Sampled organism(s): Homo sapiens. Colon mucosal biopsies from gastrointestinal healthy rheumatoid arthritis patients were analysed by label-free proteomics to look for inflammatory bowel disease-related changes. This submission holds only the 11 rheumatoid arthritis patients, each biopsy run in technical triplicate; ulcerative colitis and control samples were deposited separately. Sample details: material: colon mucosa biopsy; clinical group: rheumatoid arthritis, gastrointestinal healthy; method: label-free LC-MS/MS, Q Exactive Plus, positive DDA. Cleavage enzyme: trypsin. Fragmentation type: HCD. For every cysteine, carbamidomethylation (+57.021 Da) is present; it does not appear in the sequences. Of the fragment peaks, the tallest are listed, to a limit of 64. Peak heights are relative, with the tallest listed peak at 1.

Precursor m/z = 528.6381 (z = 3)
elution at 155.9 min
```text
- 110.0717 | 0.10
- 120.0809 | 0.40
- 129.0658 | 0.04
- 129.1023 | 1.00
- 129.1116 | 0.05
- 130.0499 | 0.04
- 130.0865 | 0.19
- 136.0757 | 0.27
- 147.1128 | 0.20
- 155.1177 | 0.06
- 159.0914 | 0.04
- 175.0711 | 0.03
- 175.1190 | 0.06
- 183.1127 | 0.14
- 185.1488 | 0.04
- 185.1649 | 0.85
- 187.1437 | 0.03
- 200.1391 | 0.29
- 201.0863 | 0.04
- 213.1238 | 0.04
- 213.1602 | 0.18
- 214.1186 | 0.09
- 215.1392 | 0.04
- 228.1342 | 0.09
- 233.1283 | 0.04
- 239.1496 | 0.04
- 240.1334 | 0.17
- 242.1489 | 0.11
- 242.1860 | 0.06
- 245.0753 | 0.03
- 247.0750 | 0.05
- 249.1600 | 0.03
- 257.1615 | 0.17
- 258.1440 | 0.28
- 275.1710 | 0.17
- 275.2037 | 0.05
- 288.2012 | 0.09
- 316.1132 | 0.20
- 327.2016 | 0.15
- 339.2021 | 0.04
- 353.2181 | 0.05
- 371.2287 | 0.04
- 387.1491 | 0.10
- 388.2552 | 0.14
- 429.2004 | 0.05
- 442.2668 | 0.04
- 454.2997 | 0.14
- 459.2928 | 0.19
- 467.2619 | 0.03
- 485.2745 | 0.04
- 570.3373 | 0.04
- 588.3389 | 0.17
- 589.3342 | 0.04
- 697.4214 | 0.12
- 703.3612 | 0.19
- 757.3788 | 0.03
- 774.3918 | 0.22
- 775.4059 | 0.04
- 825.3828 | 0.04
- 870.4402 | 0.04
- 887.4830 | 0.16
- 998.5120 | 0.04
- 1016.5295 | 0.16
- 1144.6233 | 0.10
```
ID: LVNLKELADEALQK
Confidence: 99%
Modified residues: none | Elemental formula: C70H122N18O23 | Calculated mass: 1582.8930 Da | Precursor mass error: -0.3 ppm | Matched intensity: 72% | Backbone bonds with an ion: 12 of 13 | Protein: Acetyl-coenzyme A synthetase, cytoplasmic (ACSS2, Q9NR19) | Organism: Homo sapiens
Identified fragments:
y1-H2O: 129.1023
y1-NH3: 130.0865
y1: 147.1128
a2: 185.1649
internal-NL-CO: 200.1391
internal-EA: 201.0863
b2: 213.1602
internal-VN: 214.1186
internal-NL: 228.1342
internal-LQ: 242.1489
internal-LK: 242.1860
internal-DE: 245.0753
y2-H2O: 257.1615
y2-NH3: 258.1440
y2: 275.1710
internal-ADE: 316.1132
b3: 327.2016
y3-NH3: 371.2287
internal-ADEA: 387.1491
y3: 388.2552
internal-ELAD: 429.2004
y4-NH3: 442.2668
y4: 459.2928
internal-NLKE: 485.2745
y5: 588.3389
b6: 697.4214
y6: 703.3612
y7-NH3: 757.3788
y7: 774.3918
y8: 887.4830
y9-H2O: 998.5120
y9: 1016.5295
y10: 1144.6233